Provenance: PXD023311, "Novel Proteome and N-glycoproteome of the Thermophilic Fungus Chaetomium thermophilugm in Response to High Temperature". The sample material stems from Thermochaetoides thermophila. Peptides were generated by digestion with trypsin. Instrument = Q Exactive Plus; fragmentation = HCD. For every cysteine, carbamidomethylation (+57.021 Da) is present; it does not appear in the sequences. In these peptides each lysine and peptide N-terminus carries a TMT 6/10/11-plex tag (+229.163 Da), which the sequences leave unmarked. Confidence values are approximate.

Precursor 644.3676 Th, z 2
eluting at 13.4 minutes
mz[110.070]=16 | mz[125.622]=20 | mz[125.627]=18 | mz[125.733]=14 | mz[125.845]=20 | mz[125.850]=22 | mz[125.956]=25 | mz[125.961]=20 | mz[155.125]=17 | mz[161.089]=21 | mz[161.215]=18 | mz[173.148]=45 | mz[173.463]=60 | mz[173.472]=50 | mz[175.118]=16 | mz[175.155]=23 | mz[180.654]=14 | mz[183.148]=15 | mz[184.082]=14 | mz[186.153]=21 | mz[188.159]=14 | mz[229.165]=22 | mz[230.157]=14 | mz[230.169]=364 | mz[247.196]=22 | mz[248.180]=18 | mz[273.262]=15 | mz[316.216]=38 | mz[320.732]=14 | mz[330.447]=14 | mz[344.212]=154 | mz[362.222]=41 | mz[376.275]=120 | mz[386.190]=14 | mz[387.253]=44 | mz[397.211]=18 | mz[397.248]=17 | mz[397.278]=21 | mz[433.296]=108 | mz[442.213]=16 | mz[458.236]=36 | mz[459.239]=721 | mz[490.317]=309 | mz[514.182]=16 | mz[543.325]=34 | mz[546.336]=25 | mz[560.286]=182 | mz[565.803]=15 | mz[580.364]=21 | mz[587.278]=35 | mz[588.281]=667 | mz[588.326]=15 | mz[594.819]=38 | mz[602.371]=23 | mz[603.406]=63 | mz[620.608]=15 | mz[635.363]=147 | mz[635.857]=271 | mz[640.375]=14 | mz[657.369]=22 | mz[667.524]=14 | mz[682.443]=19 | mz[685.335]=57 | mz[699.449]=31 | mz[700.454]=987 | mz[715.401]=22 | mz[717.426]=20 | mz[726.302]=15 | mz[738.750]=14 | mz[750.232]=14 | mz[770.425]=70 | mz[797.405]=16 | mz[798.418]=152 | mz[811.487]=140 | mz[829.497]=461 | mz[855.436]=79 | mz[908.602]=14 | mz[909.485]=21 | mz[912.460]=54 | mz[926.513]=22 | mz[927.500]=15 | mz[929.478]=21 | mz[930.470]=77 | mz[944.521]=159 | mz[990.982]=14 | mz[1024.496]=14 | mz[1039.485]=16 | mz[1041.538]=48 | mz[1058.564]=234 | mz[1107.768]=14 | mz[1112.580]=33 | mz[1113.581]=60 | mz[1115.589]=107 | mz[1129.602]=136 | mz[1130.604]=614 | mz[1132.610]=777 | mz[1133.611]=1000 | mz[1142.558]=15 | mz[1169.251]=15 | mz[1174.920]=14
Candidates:
  NDEPLGGK | very high, 99%
Mods: only the fixed ones
Chemical formula: C50[13C]8H96N12[15N]2O18
Calculated mass: 1286.7236 Da
Mass error: -2.3 ppm
Bonds covered: 7 of 7
Protein match: Xaa-Pro aminopeptidase (CTHT_0021370, G0S3I4)
Position in protein: 249-256
Protein's organism: Chaetomium thermophilum
Order not fixed by the main ion series: none
Ions assigned: 376.275 y1+; 433.296 y2+; 490.317 y3+; 603.406 y4+; 700.454 y5+; 829.497 y6+; 944.521 y7+; 344.212 b1+; 459.239 b2+; 588.281 b3+; 685.335 b4+; 798.418 b5+; 855.436 b6+; 912.460 b7+; 811.487 y6-H2O+; 926.513 y7-H2O+; 927.500 y7-NH3+; 442.213 b2-NH3+; 316.216 a1+; 560.286 a3+; 770.425 a5+; 635.363 prec-H2O++; 635.857 prec-NH3++; 230.169 intact tag